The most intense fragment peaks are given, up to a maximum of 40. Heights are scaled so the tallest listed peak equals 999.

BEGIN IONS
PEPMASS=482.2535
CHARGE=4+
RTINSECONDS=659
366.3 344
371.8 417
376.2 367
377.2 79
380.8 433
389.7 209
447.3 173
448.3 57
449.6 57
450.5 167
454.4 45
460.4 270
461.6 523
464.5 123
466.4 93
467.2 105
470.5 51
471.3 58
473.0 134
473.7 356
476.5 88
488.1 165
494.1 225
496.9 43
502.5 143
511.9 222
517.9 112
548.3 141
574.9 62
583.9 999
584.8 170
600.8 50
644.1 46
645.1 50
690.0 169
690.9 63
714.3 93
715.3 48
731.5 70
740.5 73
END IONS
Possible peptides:
1. [TMT6plex]-TQM[Oxidation]HTHNAPDTAK[TMT6plex], probability 95%
Modifications: a TMT 6/10/11-plex tag on the N-terminus, oxidation on M3 and a TMT 6/10/11-plex tag on K13
Explained intensity: 49%
Backbone bonds with an ion: 5 of 12
Source protein: Nucleolus and neural progenitor protein (Nepro, Q8R2U2)
Taxon: Mus musculus
Stretches of unproven order: T1-H6, N7-A8, P9-D10
Peak annotations:
mz,ion
376.2,y1
377.2,y1 iso1
380.8,y5^2
447.3,y2
448.3,y2 iso1
460.4,b10^3
473.7,y7^2
494.1,b11^3
517.9,b12^3
548.3,y3 or b7^2
583.9,b8^2
690.0,b10^2
740.5,b11^2

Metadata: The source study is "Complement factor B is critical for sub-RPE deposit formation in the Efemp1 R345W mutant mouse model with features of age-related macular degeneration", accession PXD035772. Biological source: Mus musculus. Digestion: trypsin. Recorded with CID fragmentation (instrument: Orbitrap Fusion Lumos). Fragments were measured at unit resolution, so match them within 0.5 m/z.